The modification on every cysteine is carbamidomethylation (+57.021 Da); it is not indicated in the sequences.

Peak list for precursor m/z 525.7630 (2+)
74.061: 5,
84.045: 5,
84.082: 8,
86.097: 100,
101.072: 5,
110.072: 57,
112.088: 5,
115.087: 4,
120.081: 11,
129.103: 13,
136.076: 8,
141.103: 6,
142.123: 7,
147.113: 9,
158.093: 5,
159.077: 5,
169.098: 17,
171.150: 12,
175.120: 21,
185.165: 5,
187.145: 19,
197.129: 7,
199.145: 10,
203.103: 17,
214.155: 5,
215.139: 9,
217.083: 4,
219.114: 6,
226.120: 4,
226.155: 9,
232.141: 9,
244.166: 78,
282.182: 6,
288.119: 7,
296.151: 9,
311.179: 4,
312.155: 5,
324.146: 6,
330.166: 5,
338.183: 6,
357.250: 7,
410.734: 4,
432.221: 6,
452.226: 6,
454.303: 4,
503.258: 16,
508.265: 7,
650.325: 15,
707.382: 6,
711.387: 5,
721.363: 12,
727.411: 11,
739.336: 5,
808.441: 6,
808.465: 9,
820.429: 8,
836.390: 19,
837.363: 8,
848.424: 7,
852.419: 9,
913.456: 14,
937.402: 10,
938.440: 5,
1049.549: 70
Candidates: {"ITDAFAAEGR": 0.99}
Modified residues: none
Precursor error: -2.6 ppm
Cleavages seen: 7 of 9
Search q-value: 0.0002
Source protein: Phenolphthiocerol synthesis polyketide synthase type I Pks15/1 (SRIMR7_01755, A0ABY3YSW9)
Position in protein: 2758-2767
Protein's organism: Streptomyces rimosus
Residues whose order the peaks leave open: I1-T2, A7-E8
Ions assigned:
imm(L/I): 86.10
y1: 175.12
a2: 187.15
y8: 836.39
y5: 503.26
y6: 650.33
y7: 721.36
imm(F): 120.08
y2: 232.14
b2: 215.14
b2-H2O: 197.13
internal TDA: 288.12
y4: 432.22
b3: 330.17
b3-H2O: 312.16
imm(T): 74.06
y1-NH3: 158.09
imm(R-NH3): 112.09
imm(E-H2O): 84.05

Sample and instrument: The sample was prepared from Streptomyces rimosus subsp. rimosus. Glass-bead lysis in ammonium bicarbonate, trifluoroethanol, DTT/iodoacetamide, trypsin digestion, SepPak cleanup; nanoLC C18 67 min gradient on Q Exactive Plus, data-dependent top 10 HCD; MaxQuant label-free quantification. Sample conditions: material: cells. The sample was digested using trypsin. These are deconvoluted peaks, so an ion of higher charge, the precursor included, can appear at its 1+ m/z.